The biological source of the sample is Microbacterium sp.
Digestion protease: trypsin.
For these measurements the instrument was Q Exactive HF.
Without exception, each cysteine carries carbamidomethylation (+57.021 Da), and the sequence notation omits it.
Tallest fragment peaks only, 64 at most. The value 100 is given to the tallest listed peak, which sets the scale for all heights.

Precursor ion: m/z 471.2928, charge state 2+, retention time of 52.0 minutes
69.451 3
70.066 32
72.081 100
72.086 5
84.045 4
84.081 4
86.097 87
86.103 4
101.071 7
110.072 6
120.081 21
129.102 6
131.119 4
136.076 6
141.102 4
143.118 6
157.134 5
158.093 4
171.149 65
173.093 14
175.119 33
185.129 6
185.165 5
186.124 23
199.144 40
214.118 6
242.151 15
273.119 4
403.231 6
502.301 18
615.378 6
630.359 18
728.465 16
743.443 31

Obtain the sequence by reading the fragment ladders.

The precursor ion at m/z 471.2928 carries charge 2+, so its neutral mass is 940.571 Da.

y-ion ladder, read starting at the C-terminus, from H2O plus a proton (19.018):
y1 175.119: +156.101 = R
y3 403.231: +228.112 = perhaps D + L/I, or E + V, or M + P (order unknown)
y4 502.301: +99.070 = V
y5 630.359: +128.058 = Q
y6 743.443: +113.084 = L/I
From the last y ion to the intact peptide (MH+): 198.14 = a gap consistent with V + V

That gives (198.14 Da)LQV(228.112 Da)R; these steps do not settle the rest. I and L are not distinguished.

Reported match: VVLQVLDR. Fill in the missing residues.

The gap of 198.14 is VV, calculated 198.137.
The gap of 228.112 is LD, calculated 228.111.
Peptide mass: 940.571 Da (calculated).

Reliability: 0.99
Peak assignments:
V immonium 72.081
Q-NH3 immonium 84.045
L/I immonium 86.097
Q immonium 101.071
y1-NH3 158.093
a2 171.149
y1 175.119
b2 199.144
internal LQ 242.151
y2-NH3 273.119
y3 403.231
y4 502.301
y5 630.359
y6 743.443